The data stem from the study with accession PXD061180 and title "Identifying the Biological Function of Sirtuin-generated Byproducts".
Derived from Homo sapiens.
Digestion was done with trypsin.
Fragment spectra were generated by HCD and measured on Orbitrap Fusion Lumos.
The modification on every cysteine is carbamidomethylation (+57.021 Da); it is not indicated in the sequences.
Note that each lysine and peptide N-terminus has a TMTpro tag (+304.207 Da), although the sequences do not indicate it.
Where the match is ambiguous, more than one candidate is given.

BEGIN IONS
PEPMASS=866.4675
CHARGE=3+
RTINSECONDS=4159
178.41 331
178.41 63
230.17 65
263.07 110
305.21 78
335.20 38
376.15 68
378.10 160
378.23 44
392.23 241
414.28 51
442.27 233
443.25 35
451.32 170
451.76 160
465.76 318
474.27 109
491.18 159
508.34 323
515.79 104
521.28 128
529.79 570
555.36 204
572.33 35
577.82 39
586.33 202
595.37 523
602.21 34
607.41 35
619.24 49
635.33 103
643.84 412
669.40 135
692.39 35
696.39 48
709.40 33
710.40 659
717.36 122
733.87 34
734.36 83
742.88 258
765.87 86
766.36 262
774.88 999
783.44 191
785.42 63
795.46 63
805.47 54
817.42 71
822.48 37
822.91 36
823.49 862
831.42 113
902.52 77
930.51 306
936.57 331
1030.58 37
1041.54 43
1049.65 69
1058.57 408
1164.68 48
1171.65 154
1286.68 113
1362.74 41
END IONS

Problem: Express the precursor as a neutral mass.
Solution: That works out to 2596.381 Da: (m/z − 1.00728) × 3.

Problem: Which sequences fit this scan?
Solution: HINNFQLDM[Oxidation]DLILDSGK, probability 99%

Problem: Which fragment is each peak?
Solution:
451.32: y1
508.34: y2
595.37: y3
710.40: y4
823.49: y5
936.57: y6
1049.65: y7
1164.68: y8
442.27: b1
555.36: b2
669.40: b3
335.20: b3++
783.44: b4
392.23: b4++
930.51: b5
465.76: b5++
1058.57: b6
529.79: b6++
1171.65: b7
586.33: b7++
1286.68: b8
643.84: b8++
717.36: b9++
774.88: b10++
831.42: b11++
692.39: y4-H2O
805.47: y5-H2O
1362.74: y10-CH4SO
1041.54: b6-NH3
521.28: b6-NH3++
577.82: b7-NH3++
635.33: b8-NH3++
765.87: b10-H2O++
766.36: b10-NH3++
822.91: b11-NH3++
414.28: a1
902.52: a5
1030.58: a6
263.07: internal DM[Oxidation]
376.15: internal LDM[Oxidation]
378.10: internal DM[Oxidation]D
491.18: internal LDM[Oxidation]D
305.21: whole tag

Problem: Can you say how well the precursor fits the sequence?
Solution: The m/z calculates to 866.4678, so the error is -0.4 ppm.

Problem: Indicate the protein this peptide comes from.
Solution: SWI/SNF-related matrix-associated actin-dependent regulator of chromatin subfamily A containing DEAD/H box 1 (SMARCAD1, Q9H4L7), residues 839 to 855.